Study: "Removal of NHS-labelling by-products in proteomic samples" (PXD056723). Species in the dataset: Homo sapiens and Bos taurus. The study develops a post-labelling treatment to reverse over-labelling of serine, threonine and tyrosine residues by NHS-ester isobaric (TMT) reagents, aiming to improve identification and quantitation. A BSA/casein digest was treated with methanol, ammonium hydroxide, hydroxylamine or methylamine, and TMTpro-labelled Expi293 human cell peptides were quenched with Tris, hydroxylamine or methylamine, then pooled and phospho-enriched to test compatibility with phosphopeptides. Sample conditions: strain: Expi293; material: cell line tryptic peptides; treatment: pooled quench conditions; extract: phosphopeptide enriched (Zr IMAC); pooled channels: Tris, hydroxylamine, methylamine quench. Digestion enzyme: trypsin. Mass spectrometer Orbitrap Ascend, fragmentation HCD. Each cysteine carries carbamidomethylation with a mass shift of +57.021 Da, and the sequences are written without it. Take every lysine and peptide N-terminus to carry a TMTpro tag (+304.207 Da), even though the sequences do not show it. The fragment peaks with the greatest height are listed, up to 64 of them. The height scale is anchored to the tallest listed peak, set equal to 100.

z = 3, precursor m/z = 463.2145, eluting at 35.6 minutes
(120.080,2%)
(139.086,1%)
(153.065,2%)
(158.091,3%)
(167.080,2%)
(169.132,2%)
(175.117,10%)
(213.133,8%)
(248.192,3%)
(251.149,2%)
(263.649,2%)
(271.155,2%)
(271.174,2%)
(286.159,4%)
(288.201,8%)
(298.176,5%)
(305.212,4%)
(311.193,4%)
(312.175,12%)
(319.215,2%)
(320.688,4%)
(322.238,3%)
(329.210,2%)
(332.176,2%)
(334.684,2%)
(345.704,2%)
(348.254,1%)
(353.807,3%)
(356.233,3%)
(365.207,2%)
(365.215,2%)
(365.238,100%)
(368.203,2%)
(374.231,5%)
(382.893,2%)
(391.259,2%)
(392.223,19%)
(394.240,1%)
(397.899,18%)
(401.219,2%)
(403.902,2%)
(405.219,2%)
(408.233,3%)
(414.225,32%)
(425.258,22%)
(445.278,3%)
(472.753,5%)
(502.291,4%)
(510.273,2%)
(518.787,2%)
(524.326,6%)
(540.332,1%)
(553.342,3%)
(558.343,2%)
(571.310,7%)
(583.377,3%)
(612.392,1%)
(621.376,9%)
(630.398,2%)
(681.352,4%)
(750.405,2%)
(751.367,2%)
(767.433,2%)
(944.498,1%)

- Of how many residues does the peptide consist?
  Residues: 8.

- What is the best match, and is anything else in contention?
  - S(+79.97)QS(+79.97)PVHLR [near certain, 99%]

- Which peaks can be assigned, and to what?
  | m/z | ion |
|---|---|
| 175.117 | y1 +R |
| 288.201 | y2 +L |
| 425.258 | y3 +H |
| 213.133 | y3(2+) |
| 524.326 | y4 +V |
| 621.376 | y5 +P |
| 311.193 | y5(2+) |
| 158.091 | y1-NH3 |
| 271.174 | y2-NH3 |
| 408.233 | y3-NH3 |
| 345.704 | y6-H3PO4(2+) |
| 502.291 | b2-H3PO4 |
| 305.212 | whole tag |

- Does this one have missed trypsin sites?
  No, none.

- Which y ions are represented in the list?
  y1, y2, y3, y4 and y5.